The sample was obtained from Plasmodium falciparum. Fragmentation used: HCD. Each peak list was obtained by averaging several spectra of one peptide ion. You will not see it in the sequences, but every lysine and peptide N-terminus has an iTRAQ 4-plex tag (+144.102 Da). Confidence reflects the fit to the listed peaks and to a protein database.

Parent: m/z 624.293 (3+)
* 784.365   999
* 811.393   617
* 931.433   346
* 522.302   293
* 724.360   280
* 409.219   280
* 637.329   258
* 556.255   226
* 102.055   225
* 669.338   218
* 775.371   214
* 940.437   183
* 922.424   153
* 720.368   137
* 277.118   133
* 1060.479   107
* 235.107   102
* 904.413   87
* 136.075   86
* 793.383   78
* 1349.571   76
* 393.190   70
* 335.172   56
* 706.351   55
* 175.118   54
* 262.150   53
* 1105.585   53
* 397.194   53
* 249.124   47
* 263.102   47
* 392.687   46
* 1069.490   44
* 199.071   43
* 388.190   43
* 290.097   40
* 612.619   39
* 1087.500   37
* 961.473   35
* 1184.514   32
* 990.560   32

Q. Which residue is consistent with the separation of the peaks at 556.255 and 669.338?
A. The interval measures 113.083 and matches leucine or isoleucine (L/I), residue mass 113.084.

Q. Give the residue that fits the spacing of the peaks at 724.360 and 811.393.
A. gap=87.033; residue=serine (S); residue mass=87.032

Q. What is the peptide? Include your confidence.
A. TM(+15.99)YLDFESSDIFSR
Confidence: 99%
Alternatives: none

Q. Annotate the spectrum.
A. 102.055 (immonium E), 136.075 (immonium Y), 175.118 (y1), 235.107 (int. FS), 249.124 (int. FE-CO), 262.150 (y2), 263.102 (int. DF), 277.118 (int. FE), 290.097 (int. SSD), 393.190 (b2), 397.194 (y7-H2O 2+), 409.219 (y3), 522.302 (y4), 556.255 (b3), 637.329 (y5), 669.338 (b4), 706.351 (y6-H2O), 720.368 (b5-CH4SO), 724.360 (y6), 784.365 (b5), 793.383 (y7-H2O), 811.393 (y7), 922.424 (y8-H2O), 931.433 (b6), 940.437 (y8), 1060.479 (b7), 1069.490 (y9-H2O), 1087.500 (y9), 1184.514 (y10-H2O), 1349.571 (b10)

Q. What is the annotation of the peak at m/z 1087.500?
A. m/z: 1087.500 | Ion: y9 | Description: the last 9 residues (FESSDIFSR), charge 1+

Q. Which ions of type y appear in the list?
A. y1, y2, y3, y4, y5, y6, y7, y8 and y9.